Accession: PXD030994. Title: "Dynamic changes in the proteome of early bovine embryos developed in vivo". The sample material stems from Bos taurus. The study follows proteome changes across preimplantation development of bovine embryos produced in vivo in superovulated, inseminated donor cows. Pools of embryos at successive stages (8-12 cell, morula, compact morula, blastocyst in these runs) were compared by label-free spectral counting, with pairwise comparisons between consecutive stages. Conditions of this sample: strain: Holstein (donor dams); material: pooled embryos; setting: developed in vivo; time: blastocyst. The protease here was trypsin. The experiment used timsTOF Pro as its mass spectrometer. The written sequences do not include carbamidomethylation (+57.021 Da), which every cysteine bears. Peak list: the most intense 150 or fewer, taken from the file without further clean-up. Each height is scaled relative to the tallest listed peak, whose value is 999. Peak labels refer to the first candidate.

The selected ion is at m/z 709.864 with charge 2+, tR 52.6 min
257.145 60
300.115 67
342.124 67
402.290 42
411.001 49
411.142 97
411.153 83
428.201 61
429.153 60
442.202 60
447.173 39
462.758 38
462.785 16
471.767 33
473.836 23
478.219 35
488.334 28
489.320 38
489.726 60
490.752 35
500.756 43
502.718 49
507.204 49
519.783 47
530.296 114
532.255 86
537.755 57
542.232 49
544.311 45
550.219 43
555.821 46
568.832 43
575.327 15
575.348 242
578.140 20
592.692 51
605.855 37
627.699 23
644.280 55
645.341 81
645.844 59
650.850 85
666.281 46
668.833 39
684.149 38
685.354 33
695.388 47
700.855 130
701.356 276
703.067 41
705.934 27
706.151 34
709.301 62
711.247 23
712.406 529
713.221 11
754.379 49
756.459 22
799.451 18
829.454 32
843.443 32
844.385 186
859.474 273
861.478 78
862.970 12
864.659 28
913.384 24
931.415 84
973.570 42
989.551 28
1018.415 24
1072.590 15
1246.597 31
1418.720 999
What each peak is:
y5 575.35
y6 +H 712.41
y7 +F 859.47
y9++ +SL 530.30
y11++ +TE 645.34
b4 447.17
b7 +LFH 844.39
b8 +S 931.42
y6-NH3 695.39
b3-H2O 342.12
b4-H2O 429.15
b5-H2O 542.23
b8-H2O 913.38
p-H2O++ 700.86
p-NH3++ 701.36
p 1418.72
y11++ iso1 645.84
Hits:
- ETESLFHSSLLR - confident
PTMs: none | Elemental formula: C62H99N17O21 | Matched intensity: 58% | Cleavages seen: 7 of 11 | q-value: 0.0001 | Protein: Nucleolar protein 6 (NOL6, A0AAA9SVI3) | Organism: Bos taurus | Observed mass: 1417.713 Da | Order not fixed by the main ion series: T2-E3, S9-R12